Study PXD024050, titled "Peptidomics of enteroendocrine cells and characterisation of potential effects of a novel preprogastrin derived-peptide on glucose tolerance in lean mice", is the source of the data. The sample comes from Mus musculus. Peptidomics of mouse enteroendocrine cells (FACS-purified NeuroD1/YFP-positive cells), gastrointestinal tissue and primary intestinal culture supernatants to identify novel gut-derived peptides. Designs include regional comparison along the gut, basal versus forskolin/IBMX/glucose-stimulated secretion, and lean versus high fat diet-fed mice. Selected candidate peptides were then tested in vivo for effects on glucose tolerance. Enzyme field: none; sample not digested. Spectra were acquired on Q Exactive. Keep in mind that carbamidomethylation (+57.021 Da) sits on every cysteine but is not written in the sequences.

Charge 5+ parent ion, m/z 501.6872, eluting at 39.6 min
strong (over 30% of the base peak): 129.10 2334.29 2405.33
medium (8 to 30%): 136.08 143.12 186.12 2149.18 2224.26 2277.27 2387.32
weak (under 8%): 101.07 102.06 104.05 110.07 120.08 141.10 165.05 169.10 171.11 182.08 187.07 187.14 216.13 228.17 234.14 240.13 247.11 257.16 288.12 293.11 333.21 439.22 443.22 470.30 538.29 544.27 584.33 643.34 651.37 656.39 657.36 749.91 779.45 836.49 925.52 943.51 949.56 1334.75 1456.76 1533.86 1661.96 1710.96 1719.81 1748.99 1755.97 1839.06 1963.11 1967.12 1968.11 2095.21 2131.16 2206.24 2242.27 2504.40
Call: VAGKGETLSKAQKQELGKLVKEY (confidence 0.99)
Molecular formula: C111H190N30O35; Calculated monoisotopic mass: 2503.4010 Da; Precursor error: -0.5 ppm; Bonds covered: 16 of 22; Observed mass: 2503.400 Da; Order not shown by the fragments: G5-E6, A11-Q12, K13-E15, G17-K18, K21-E22
Annotated peaks: 2405.33 [y22] | 2334.29 [y21] | 2149.18 [y19] | 2387.32 [y22-H2O] | 143.12 [a2] | 136.08 [Y immonium] | 2277.27 [y20] | 186.12 [internal GK] | 1533.86 [y13] | 293.11 [y2-H2O] | 1748.99 [y15] | 182.08 [y1] | 1963.11 [y17] | 2504.40 [precursor] | 171.11 [b2] | 439.22 [y3] | 949.56 [y8] | 651.37 [y5] | 836.49 [y7] | 2131.16 [y19-H2O] | 1334.75 [y11] | 216.13 [internal SK] | 538.29 [y4] | 228.17 [internal VK] | 187.07 [internal GE] | 102.06 [E immonium] | 101.07 [Q immonium] | 1967.12 [b19] | 1661.96 [y14] | 288.12 [internal GET] | 643.34 [b7] | 257.16 [internal QK] | 470.30 [internal LVKE]